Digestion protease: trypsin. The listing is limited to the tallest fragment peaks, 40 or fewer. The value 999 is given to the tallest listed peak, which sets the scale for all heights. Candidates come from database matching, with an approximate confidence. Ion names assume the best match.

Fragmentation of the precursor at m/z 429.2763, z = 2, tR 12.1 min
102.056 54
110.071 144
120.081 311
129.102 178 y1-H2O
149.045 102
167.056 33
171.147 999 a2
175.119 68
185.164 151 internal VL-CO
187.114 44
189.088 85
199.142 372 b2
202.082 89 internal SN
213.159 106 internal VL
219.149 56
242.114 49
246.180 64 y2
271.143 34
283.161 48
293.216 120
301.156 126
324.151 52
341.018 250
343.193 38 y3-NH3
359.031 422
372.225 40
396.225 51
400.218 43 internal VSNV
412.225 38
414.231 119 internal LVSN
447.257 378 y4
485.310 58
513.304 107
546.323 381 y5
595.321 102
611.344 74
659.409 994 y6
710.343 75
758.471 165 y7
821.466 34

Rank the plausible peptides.
VVLVSNVK
Probability: 0.99

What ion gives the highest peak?
Peak m/z 171.147 -> a2: the first 2 residues (VV), charge 1+, minus CO.